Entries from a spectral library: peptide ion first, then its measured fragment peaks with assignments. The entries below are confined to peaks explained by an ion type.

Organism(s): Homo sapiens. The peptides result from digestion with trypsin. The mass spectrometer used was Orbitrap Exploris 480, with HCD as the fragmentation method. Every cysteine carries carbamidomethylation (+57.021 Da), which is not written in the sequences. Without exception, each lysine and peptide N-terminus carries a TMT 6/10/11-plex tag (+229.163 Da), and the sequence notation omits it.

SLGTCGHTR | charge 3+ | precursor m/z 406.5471
[110.071, 100][H immonium]  [112.086, 9][R-NH3 immonium]  [133.043, 52][C(cam) immonium]  [158.092, 8][y1-NH3]  [167.092, 7][internal-GH-CO]  [175.119, 43][y1]  [195.087, 17][internal-GH]  [198.110, 7][y3-H2O++]  [207.116, 20][y3++]  [230.170, 39][cleaved tag]
[235.627, 6][y4++]  [259.140, 5][y2-NH3]  [276.167, 35][y2]  [289.207, 9][a1]  [296.136, 5][internal-GHT]  [307.130, 10][y5-NH3++]  [315.642, 9][y5++]  [317.202, 55][b1]  [355.118, 5][internal-CGH]  [395.217, 5][y3-H2O]
[396.198, 7][y3-NH3]  [402.293, 16][a2]  [412.277, 4][b2-H2O]  [413.225, 26][y3]  [430.286, 49][b2]  [452.236, 5][y4-H2O]  [453.219, 5][y4-NH3]  [456.166, 4][internal-TCGH]  [459.312, 6][a3]  [470.247, 78][y4]
[487.307, 93][b3]  [560.362, 22][a4]  [570.343, 18][b4-H2O]  [588.356, 26][b4]  [613.249, 12][y5-NH3]  [630.277, 45][y5]  [731.324, 6][y6]  [748.386, 6][b5]  [770.340, 4][y7-H2O]  [788.349, 11][y7]
[805.409, 7][b6]
Reliability: high

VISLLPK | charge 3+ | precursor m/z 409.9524
[230.170, 23][cleaved tag]  [237.168, 32][y2++]  [301.243, 7][a1]  [329.238, 20][b1]  [376.276, 45][y1]  [414.328, 2][a2]  [442.322, 19][b2]  [473.328, 100][y2]  [501.361, 5][a3]  [511.344, 31][b3-H2O]
[529.354, 83][b3]  [614.442, 13][a4]  [624.428, 21][b4-H2O]  [642.438, 38][b4]  [755.524, 2][b5]
Reliability: high